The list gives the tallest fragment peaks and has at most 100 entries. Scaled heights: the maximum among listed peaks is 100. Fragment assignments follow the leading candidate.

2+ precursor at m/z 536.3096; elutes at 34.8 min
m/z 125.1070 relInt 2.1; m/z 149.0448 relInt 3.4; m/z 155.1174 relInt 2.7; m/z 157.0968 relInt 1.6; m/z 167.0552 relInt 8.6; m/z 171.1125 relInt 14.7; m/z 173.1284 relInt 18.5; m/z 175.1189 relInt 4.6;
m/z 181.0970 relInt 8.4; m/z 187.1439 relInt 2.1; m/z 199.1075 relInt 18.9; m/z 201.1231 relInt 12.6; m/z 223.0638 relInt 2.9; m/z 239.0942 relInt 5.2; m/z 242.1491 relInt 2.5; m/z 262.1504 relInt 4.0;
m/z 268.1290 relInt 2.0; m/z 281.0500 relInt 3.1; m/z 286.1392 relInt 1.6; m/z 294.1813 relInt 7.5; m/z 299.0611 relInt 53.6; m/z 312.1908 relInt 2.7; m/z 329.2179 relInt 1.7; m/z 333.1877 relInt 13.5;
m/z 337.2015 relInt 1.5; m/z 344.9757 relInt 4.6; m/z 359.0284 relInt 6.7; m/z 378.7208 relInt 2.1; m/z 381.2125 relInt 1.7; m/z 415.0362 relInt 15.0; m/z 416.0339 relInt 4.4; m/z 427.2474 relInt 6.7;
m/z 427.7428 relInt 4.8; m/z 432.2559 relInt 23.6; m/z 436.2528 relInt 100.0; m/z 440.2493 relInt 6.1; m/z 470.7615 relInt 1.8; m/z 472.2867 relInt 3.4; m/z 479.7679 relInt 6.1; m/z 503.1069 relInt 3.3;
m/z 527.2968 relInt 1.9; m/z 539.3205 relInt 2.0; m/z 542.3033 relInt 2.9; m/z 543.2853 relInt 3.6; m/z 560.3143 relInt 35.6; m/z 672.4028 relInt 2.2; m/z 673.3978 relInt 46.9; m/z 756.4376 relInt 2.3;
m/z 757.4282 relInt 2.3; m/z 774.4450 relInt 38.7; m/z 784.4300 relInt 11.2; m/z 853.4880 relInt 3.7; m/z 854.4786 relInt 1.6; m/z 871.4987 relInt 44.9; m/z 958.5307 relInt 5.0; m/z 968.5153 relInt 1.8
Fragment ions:
175.1189 y1 +R
262.1504 y2 +S
333.1877 y3 +A
432.2559 y4 +V
560.3143 y5 +Q
673.3978 y6 +L
337.2015 y6²⁺
774.4450 y7 +T
871.4987 y8 +P
436.2528 y8²⁺
958.5307 y9 +S
479.7679 y9²⁺
201.1231 b2 +LS
542.3033 y5-H2O
543.2853 y5-NH3
756.4376 y7-H2O
378.7208 y7-H2O²⁺
853.4880 y8-H2O
854.4786 y8-NH3
427.2474 y8-H2O²⁺
427.7428 y8-NH3²⁺
470.7615 y9-H2O²⁺
381.2125 b4-H2O
173.1284 a2
171.1125 int VA
181.0970 int PT-H2O
199.1075 int PT
242.1491 int LQ
268.1290 int SPT-H2O
286.1392 int SPT
294.1813 int PTL-H2O
312.1908 int PTL
440.2493 int PTLQ
539.3205 int PTLQV
Best candidate: LSPTLQVASR
Estimated confidence: 0.99
Calculated monoisotopic mass: 1070.6084 Da; Share of listed intensity explained: 76%; Protein: Bcl-2-like protein 15 (BCL2L15, Q5TBC7); Taxon: Homo sapiens; Observed mass: 1070.605 Da

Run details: Material from Homo sapiens was analysed. Ion dissociation was performed by HCD.